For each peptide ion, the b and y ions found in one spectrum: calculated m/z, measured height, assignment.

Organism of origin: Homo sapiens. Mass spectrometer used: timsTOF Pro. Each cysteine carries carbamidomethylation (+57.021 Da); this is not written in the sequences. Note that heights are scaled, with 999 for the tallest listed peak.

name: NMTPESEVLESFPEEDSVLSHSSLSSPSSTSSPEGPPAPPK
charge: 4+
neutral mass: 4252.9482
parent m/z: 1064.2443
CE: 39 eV
m/z	height	Annotation
341.218	881	y3
445.243	999	y9^2+
606.361	646	y6
889.478	386	y9
976.510	571	y10
1063.542	798	y11
1410.132	361	b26^2+

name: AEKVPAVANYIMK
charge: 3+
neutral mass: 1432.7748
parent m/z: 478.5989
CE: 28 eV
m/z	height	Annotation
278.153	459	y2
329.182	622	b3
391.237	229	y3
428.250	999	b4
525.303	909	b5
553.307	720	y10^2+
554.301	508	y4
596.340	811	b6
668.344	287	y5
739.381	753	y6
838.449	418	y7
909.486	524	y8

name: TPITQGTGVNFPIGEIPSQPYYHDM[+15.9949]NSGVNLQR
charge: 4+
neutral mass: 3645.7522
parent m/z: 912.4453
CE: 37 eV
m/z	height	Annotation
416.262	85	y3
530.305	463	y4
541.298	301	b5
598.320	225	b6
629.373	162	y5
686.394	297	y6
699.367	270	b7
725.331	207	y12^2+
756.389	274	b8
773.426	40	y7
855.389	868	y14^2+
855.457	248	b9
919.418	324	y15^2+
962.934	324	y16^2+
969.500	653	b10
1011.460	999	y17^2+
1068.002	288	y18^2+
1116.568	329	b11
1132.524	387	y19^2+
1149.532	266	y10
1161.034	454	y20^2+
1213.621	171	b12
1266.103	369	y22^2+
1449.654	301	y12
1512.769	194	b15

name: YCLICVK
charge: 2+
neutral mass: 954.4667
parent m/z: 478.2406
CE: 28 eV
m/z	height	Annotation
246.181	382	y2
324.101	266	b2
406.212	647	y3
437.185	266	b3
519.296	464	y4
632.380	999	y5
710.300	135	b5
792.411	153	y6

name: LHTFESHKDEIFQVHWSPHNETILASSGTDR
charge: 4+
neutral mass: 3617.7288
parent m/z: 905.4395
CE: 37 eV
m/z	height	Annotation
251.150	850	b2
290.146	588	y2
448.215	999	y4
535.247	728	y5
622.279	541	y6
628.309	691	b5
669.328	850	b11^2+
693.316	850	y7
715.341	430	b6
742.862	625	b12^2+
792.884	495	y15^2+
806.400	747	y8
806.891	934	b13^2+
856.426	756	b14^2+
885.924	906	y16^2+
919.484	299	y9
924.955	373	b15^2+
1003.988	523	y18^2+
1020.532	103	y10
1149.575	355	y11
1584.761	392	y15

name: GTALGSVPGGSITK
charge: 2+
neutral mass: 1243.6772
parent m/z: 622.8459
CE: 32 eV
m/z	height	Annotation
361.245	524	y3
487.251	175	b6
505.298	716	y5
562.320	250	y6
659.372	999	y7
758.441	500	y8
845.473	591	y9
902.494	674	y10

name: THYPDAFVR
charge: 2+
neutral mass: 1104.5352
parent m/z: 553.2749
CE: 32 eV
m/z	height	Annotation
239.114	618	b2
402.177	690	b3
492.293	661	y4
704.373	999	y6
867.436	877	y7

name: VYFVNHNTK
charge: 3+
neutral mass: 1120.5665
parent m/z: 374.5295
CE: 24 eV
m/z	height	Annotation
362.203	482	y3
430.225	999	y7^2+
499.262	640	y4
613.305	342	y5
712.374	657	y6
859.442	543	y7